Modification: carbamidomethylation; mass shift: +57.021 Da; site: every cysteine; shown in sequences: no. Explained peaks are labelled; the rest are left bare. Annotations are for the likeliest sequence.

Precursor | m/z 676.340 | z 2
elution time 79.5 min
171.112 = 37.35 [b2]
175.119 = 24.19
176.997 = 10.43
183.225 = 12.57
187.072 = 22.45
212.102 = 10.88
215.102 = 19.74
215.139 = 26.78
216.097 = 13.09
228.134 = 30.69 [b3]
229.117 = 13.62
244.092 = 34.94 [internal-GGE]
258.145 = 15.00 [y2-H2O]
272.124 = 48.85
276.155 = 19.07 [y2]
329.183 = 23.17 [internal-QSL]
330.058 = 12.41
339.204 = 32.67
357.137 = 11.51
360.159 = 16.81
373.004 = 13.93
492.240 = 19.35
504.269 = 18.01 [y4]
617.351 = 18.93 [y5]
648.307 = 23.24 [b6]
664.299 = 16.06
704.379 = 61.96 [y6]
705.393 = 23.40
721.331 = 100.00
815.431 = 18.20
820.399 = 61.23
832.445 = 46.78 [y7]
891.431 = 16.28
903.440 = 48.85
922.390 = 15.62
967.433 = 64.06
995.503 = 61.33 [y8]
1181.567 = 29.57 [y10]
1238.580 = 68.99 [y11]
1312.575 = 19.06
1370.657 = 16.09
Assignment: LGGEYQSLEVEK
Reliability: 99%
Modified residues: none
Chemical formula: C59H94N14O22
Theoretical neutral mass: 1350.6667 Da
Matched intensity: 41%
Species: Aquifex aeolicus
Measured neutral mass: 1350.665 Da
Order not fixed by the main ion series: E9-V10, E11-K12

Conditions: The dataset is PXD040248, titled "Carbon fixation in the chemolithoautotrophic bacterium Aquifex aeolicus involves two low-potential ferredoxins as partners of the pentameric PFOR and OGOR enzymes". The origin of the sample is Aquifex aeolicus. Conditions of this sample: strain: VF5; material: cells; medium: SME mineral medium with thiosulfate under H2/CO2; time: late exponential phase; extract: total protein extract (5% SDS), S-Trap digestion. enzyme=trypsin. Setup: Q Exactive, HCD.